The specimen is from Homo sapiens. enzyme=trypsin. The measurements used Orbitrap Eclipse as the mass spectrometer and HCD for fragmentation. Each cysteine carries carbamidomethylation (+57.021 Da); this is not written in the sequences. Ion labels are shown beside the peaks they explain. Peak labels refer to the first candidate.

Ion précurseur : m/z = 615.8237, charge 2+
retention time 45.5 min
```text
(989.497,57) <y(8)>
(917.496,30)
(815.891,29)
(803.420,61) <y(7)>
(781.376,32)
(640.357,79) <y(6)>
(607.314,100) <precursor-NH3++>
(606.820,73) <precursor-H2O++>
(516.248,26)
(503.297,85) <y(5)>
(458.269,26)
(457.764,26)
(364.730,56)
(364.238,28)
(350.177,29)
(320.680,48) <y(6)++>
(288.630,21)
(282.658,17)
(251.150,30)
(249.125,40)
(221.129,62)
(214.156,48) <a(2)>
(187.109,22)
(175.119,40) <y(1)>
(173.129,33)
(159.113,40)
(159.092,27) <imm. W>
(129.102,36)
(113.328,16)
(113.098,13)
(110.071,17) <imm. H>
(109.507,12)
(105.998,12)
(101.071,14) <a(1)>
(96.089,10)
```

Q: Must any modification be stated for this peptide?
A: Nope.

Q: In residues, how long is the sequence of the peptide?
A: 10 amino acid residues.

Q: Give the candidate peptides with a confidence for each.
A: QIWYHGAISR
Probability correct: 99%

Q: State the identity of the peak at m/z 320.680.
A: It is y(6)++ at m/z 320.680: the last 6 residues (HGAISR), charge 2+.

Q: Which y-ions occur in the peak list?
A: y1, y5, y6, y7 and y8.

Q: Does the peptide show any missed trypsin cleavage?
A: No missed sites.